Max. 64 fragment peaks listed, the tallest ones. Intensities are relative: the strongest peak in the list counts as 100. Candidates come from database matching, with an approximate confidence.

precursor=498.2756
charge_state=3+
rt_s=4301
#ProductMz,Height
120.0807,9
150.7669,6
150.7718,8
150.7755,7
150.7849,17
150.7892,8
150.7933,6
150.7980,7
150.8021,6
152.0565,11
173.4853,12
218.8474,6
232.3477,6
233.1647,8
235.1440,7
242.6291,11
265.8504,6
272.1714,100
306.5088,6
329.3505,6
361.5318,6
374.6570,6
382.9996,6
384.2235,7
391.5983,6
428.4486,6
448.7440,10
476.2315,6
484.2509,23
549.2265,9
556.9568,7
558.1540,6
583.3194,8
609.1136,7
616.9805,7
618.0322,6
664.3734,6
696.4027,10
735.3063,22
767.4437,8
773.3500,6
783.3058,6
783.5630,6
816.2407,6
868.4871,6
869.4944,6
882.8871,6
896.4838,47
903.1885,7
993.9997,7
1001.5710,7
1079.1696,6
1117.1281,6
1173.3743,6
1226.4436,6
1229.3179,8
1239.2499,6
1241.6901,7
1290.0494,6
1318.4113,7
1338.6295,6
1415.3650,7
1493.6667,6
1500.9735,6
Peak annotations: {"y2 +PR": 272.1714, "b4": 484.2509, "b4(2+)": 242.6291, "b5 +V": 583.3194, "b6 +L": 696.4027, "b7 +A": 767.4437, "b7(2+)": 384.2235, "b8 +E": 896.4838, "b8(2+)": 448.7440, "a8": 868.4871, "a8 M+1": 869.4944}
Top candidate: TERPVLAEIPDPR
Est. probability: 0.99
Chemical formula: C65H109N19O21
Precursor error: +0.3 ppm
Matched intensity: 38%
Bonds covered: 6 of 12
Protein match: Importin N-terminal domain-containing protein (CHLRE_16g685901v5, A0A2K3CUQ9)
Location: 919-931
Taxon: Chlamydomonas reinhardtii
Measured neutral mass: 1491.805 Da

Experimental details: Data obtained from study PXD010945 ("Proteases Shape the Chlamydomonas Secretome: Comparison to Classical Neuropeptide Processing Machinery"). The sample originates from Chlamydomonas reinhardtii. Sample details: material: soluble secretome of mating gametes; extract: SDS-PAGE gel slice, tryptic digest. Proteolytic enzyme: trypsin. The instrument used was Orbitrap Fusion.